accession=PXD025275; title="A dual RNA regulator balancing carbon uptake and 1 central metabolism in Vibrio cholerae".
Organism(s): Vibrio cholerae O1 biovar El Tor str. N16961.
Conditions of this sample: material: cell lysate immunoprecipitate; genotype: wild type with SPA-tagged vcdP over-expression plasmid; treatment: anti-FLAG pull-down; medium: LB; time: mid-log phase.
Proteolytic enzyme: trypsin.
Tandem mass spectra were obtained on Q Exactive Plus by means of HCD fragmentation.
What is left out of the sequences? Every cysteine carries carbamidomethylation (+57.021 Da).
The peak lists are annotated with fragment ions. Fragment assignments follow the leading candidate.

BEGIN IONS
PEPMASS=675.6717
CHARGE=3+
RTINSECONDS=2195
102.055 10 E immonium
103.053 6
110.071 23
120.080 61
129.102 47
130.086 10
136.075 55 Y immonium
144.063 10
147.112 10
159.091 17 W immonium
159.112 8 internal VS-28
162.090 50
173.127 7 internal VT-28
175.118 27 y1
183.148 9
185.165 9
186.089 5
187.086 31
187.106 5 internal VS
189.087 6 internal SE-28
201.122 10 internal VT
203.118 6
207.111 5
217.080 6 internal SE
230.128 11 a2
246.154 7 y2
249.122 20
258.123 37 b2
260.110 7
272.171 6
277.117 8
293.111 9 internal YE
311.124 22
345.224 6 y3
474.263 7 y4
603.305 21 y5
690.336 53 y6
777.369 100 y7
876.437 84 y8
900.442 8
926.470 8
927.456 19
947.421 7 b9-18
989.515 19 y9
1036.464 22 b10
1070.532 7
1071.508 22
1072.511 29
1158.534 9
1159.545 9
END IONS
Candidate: AWYEVTGSAAIVSSEEVAR
ID confidence: near certain, 99%
Theoretical neutral mass: 2023.9851 Da
Share of listed intensity explained: 54%
Bonds covered: 10 of 18
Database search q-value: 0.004
Organism: Vibrio cholerae
Neutral mass: 2023.993 Da